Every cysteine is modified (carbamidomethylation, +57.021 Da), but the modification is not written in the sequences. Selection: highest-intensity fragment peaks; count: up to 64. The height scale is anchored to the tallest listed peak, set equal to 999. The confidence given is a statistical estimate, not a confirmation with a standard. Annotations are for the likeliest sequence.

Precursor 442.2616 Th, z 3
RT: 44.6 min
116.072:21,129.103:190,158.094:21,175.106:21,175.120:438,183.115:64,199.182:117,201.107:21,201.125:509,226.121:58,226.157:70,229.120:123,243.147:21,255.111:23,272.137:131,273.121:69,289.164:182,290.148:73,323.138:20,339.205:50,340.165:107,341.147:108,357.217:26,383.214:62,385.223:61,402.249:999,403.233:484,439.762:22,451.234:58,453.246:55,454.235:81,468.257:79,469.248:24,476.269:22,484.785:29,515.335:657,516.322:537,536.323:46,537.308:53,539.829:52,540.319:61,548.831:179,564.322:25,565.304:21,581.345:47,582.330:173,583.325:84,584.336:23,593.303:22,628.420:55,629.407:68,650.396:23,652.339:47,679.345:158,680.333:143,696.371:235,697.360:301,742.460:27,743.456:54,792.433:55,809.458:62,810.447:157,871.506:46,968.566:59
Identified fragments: y1 +R (175.120), y2 +N (289.164), y3 +I (402.249), y4 +L (515.335), y5 +L (628.420), y7 +QN(deam) (871.506), y8 +P (968.566), y8²⁺ (484.785), y9²⁺ +K (548.831), b2 +DL (229.120), b3 +K (357.217), b5 +PQ (582.330), b6 +N(deam) (697.360), b7 +L (810.447), y1-NH3 (158.094), y2-NH3 (272.137), y3-NH3 (385.223), y8-NH3²⁺ (476.269), y9-NH3²⁺ (540.319), b3-H2O (339.205), b5-H2O (564.322), b5-NH3 (565.304), b6-H2O (679.345), b6-NH3 (680.333), b7-H2O (792.433), a2 (201.125), int PQ (226.121), int KP (226.157), int PQN(deam) (341.147), int PQN(deam)L (454.235), int KPQN(deam) (469.248)
Possible identities:
#1 DLKPQN(deam)LLINR (very likely, 85%)
#2 DLKPQNLLIN(deam)R (long shot, 15%)
Localization is not certain.
Mods: deamidation on N6 | Molecular formula: C58H101N17O18 | Matched intensity: 63% | Source protein: Cyclin-dependent kinase 5 (CDK5, Q00535) | Location: 126-136 | Taxon: Homo sapiens | Measured neutral mass: 1323.763 Da

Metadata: The sample analysed here came from Homo sapiens. Protease for the digest: trypsin. The spectra were recorded with HCD fragmentation.